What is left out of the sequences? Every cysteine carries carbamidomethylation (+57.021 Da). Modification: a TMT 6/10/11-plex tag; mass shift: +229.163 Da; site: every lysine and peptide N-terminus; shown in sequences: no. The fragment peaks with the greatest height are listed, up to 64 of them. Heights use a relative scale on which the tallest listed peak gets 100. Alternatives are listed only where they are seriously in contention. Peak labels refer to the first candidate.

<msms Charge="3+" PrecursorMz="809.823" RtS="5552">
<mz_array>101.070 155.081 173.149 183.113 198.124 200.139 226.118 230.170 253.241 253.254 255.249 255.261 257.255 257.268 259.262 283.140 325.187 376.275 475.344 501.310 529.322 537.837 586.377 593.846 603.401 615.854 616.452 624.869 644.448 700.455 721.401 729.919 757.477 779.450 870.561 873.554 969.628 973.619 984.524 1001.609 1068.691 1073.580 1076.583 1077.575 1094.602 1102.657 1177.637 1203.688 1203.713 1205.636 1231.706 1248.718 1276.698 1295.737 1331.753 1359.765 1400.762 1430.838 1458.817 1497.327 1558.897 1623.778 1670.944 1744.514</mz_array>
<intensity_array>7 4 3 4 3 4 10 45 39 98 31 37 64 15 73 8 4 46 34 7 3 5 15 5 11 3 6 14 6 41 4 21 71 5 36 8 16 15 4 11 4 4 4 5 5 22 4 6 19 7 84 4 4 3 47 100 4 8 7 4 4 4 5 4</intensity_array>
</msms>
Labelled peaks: 376.275 [y1] | 475.344 [y2] | 603.401 [y3] | 700.455 [y4] | 757.477 [y5] | 870.561 [y6] | 969.628 [y7] | 1068.691 [y8] | 644.448 [b2] | 873.554 [b4] | 1001.609 [b5] | 501.310 [b5++] | 1102.657 [b6] | 1231.706 [b7] | 1359.765 [b8] | 1458.817 [b9] | 729.919 [b9++] | 779.450 [b10++] | 586.377 [y3-NH3] | 721.401 [b9-NH3++] | 616.452 [a2] | 973.619 [a5] | 1203.713 [a7] | 1430.838 [a9] | 155.081 [internal GP] | 198.124 [internal PQ-CO] | 226.118 [internal PQ] | 283.140 [internal GPQ] | 325.187 [internal PQV] | 101.070 [immonium Q] | 230.170 [tag ion]
Top hit: GKTQQTEQVVLGPQVK
How sure: confident
Chemical formula: C99[13C]12H190N25[15N]3O31 | Calculated monoisotopic mass: 2426.4465 Da | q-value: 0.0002 | Protein: Small subunit ribosomal protein S14e (MGAL_10B035440, A0A8B6EGQ2) | Residues: 15-30 | Measured neutral mass: 2426.447 Da | Stretches of unproven order: G1-K2, T3-Q4

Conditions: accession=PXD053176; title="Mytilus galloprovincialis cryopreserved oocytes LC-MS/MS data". Biological source: Mytilus galloprovincialis. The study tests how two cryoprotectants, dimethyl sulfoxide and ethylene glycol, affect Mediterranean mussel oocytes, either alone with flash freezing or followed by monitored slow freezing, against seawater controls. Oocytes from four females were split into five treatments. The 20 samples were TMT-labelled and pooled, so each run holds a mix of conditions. Experimental condition: material: oocytes; multiplexed conditions: seawater control, DMSO 1.5 M, ethylene glycol 1.5 M, each cryoprotectant with flash freezing or monitored slow freezing; fraction: 6. Digestion was done with trypsin. Data acquired on LTQ Orbitrap Elite.